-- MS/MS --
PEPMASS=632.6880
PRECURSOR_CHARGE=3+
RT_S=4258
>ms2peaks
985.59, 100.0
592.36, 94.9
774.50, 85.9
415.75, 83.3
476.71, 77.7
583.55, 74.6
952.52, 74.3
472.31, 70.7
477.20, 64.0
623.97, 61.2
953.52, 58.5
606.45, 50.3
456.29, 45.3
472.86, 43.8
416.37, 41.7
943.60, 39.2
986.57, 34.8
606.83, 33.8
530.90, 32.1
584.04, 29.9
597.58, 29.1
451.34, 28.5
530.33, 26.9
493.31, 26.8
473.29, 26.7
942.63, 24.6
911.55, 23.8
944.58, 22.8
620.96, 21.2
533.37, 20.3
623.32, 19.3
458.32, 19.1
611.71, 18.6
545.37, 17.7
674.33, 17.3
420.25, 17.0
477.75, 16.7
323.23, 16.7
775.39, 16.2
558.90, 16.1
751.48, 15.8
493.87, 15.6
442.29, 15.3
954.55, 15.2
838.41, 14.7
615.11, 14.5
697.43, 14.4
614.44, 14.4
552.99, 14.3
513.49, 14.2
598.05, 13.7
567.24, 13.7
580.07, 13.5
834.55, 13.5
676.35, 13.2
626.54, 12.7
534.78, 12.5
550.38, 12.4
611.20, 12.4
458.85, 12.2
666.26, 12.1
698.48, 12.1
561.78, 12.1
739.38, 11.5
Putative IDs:
- (tmtpro)-DILQHPTIEALGER	high, 90%
PTMs: a TMTpro tag on the N-terminus
Formula: C77[13C]7H139N21[15N]2O26
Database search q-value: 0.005
Taxon: Streptomyces formicae
Neutral mass: 1895.042 Da
Stretches of unproven order: L3-Q4, P6-I8, A10-R14
Peak identities:
m/z 420.25: b1
m/z 493.31: y9^2 or y13^3
m/z 533.37: b2
m/z 545.37: y5
m/z 561.78: y10^2
m/z 674.33: y6
m/z 676.35: b9^2
m/z 774.50: b4
m/z 775.39: b4 iso1
m/z 911.55: b5
m/z 985.59: y9
m/z 986.57: y9 iso1

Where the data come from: This one is from Streptomyces formicae. Protein cleavage by trypsin. The spectra come from Orbitrap Eclipse, and fragmentation was by CID. Fragment m/z values are accurate only to about 0.5.